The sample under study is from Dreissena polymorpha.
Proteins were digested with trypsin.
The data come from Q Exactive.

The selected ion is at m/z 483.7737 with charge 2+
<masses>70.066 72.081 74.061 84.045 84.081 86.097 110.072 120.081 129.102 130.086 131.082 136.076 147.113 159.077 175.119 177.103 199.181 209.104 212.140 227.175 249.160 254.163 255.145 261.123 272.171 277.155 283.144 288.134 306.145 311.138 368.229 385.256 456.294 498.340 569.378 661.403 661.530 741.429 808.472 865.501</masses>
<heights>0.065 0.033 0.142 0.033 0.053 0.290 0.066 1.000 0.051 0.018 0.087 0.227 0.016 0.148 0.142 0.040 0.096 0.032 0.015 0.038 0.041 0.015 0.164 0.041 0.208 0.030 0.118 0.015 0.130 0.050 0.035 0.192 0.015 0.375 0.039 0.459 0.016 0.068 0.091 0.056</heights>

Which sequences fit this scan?
TGFYLIPR [high, 99%]

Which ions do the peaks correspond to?
70.066 (imm(P)), 74.061 (a1+), 86.097 (imm(L/I)), 120.081 (imm(F)), 131.082 (a2+), 136.076 (imm(Y)), 159.077 (b2+), 175.119 (y1+), 199.181 (internal-LI-CO), 227.175 (internal-LI), 249.160 (internal-YL-CO), 254.163 (y2-H2O+), 255.145 (y2-NH3+), 272.171 (y2+), 277.155 (internal-YL), 283.144 (internal-FY-CO), 288.134 (b3-H2O+), 306.145 (b3+), 311.138 (internal-FY), 368.229 (y3-NH3+), 385.256 (y3+), 498.340 (y4+), 661.403 (y5+), 808.472 (y6+), 865.501 (y7+)

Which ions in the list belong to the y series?
y1, y2, y3, y4, y5, y6 and y7.

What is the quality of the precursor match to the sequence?
Theoretical m/z = 483.7740, thus error = -0.6 ppm.

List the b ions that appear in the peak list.
b2 and b3.

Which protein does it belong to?
CRAL-TRIO domain-containing protein (DPMN_134843, A0A9D4G0U3), residues 108 to 115; it is shared, with other genes numbering 1.